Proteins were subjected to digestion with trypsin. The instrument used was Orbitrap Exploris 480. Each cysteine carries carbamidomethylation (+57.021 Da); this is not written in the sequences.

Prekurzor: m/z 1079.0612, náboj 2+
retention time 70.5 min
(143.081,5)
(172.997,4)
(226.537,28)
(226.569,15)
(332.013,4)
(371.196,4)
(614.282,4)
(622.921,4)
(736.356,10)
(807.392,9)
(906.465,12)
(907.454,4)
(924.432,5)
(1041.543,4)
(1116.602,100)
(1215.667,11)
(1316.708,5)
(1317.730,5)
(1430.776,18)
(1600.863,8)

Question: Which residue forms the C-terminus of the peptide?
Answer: Arginine (R).

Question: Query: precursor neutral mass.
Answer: A neutral mass of 2156.108 Da follows from (m/z − 1.00728) × 2.

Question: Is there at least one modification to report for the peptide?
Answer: No, none.

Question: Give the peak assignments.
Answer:
mz,ion
143.08,b2
371.20,b4
614.28,b7
736.36,y8
807.39,y9
906.47,y10
924.43,b10-H2O
1116.60,y12
1215.67,y13
1316.71,y14
1430.78,y15
1600.86,y17

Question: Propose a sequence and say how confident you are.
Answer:
1. AALDDAGLNTVPIVAGTGTGSTR (99%)

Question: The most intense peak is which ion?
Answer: The m/z 1116.602 peak is y12, meaning the last 12 residues (PIVAGTGTGSTR), charge 1+.

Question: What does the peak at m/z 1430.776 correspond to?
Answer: It is y15 at m/z 1430.776: the last 15 residues (NTVPIVAGTGTGSTR), charge 1+.